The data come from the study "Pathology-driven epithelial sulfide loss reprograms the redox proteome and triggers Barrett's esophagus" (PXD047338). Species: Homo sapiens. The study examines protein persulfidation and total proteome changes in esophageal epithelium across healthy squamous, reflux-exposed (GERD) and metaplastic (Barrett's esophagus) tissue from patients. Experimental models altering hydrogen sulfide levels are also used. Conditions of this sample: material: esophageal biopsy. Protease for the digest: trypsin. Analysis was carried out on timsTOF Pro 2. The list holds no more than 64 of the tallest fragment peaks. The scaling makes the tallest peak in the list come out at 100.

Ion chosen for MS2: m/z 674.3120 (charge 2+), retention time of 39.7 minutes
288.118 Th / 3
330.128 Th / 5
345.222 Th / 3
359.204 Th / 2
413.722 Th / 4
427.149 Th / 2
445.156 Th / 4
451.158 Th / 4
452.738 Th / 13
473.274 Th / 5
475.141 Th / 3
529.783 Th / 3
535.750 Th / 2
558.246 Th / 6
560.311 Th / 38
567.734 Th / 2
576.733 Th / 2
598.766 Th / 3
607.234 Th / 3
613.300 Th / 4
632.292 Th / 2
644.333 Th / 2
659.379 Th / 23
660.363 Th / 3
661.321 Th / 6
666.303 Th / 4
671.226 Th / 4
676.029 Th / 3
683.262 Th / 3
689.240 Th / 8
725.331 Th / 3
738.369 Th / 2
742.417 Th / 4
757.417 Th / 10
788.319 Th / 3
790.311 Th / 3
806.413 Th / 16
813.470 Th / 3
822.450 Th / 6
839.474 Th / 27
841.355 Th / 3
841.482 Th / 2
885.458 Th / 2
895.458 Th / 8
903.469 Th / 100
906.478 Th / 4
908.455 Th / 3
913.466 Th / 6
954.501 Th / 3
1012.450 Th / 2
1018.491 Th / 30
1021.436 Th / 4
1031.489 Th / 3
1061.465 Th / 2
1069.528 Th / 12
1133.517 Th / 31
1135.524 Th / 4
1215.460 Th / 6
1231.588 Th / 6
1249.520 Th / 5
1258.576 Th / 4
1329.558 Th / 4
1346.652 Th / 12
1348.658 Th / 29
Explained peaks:
  345.222 y3 +GLR
  560.311 y5 +SQ
  659.379 y6 +V
  806.413 y7 +M[Oxidation]
  903.469 y8 +P
  1018.491 y9 +D
  1133.517 y10 +D
  330.128 b3 +DVD
  445.156 b4 +D
  689.240 b6 +PM[Oxidation]
  742.417 y7-CH4SO
  885.458 y8-H2O
  671.226 b6-H2O
What it could be:
* DVDDPM[Oxidation]VSQGLR, very high
PTMs: oxidation on M6
Formula: C54H90N16O22S
Precursor error: -3.1 ppm
Matched intensity: 50%
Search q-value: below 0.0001
From protein: Alpha-2-macroglobulin-like protein 1 (A2ML1, A8K2U0)
Protein positions: 1111-1122
Order taken from the database: D1-V2, S8-Q9, G10-R12